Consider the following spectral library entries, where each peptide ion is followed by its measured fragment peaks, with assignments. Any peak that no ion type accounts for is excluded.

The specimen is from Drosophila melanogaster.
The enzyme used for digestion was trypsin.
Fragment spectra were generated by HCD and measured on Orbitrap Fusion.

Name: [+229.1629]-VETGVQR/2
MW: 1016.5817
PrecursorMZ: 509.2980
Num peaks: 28
158.09 13 y1-NH3
175.12 73 y1
228.13 3 int(VQ)
230.17 57 intact tag
286.15 24 y2-NH3
301.24 20 a1
303.18 6 y2
329.24 23 b1
385.22 3 y3-NH3
430.29 6 a2
442.24 3 y4-NH3
458.28 27 b2
459.27 8 y4
500.29 10 prec-H2O 2+
531.33 3 a3
541.32 3 b3-H2O
543.29 4 y5-NH3
559.33 15 b3
560.32 35 y5
588.36 5 a4
598.34 6 b4-H2O
616.35 100 b4
671.35 4 y6-H2O
687.42 31 a5
689.36 31 y6
715.42 61 b5
815.48 5 a6
843.48 16 b6
Probability correct: 99%